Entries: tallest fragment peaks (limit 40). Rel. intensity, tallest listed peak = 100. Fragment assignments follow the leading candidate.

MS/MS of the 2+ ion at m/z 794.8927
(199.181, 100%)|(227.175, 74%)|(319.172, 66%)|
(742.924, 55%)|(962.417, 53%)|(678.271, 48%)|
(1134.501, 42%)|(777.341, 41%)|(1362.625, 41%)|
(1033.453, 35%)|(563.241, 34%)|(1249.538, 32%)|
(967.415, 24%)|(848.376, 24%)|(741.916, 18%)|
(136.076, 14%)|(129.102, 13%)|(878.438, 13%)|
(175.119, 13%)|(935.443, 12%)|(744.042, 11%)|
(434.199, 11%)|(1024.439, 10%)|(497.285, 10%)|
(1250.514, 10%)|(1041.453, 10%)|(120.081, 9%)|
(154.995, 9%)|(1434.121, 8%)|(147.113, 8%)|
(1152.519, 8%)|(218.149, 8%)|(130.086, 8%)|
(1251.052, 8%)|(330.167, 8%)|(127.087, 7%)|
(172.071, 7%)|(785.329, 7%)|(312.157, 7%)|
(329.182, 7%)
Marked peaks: y1 = 175.12, y3 = 319.17, y4 = 434.20, y5 = 563.24, y6 = 678.27, y7 = 777.34, y8 = 848.38, y9 = 962.42, y10 = 1033.45, y11 = 1134.50, y12 = 1249.54, b2 = 227.18, a2 = 199.18, internal LDT-H2O = 312.16, internal LDT = 330.17
Best hit: LILDTANAVN[Deamidated]EDGSR, probability 99%
PTMs: deamidation on N10; Formula: C65H109N19O27; Calculated monoisotopic mass: 1587.7740 Da; Error: -2.0 ppm; Intensity explained: 64%; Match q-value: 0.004; Observed mass: 1587.771 Da; Residues the ladder does not order: G13-S14

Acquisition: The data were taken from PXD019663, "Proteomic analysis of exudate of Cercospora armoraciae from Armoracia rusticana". The sample comes from Cercospora armoraciae. Recorded for this sample: material: hyphal exudate droplets; medium: potato dextrose agar; time: 20 days growth. Proteolysis: trypsin. Acquired on Orbitrap Fusion Lumos.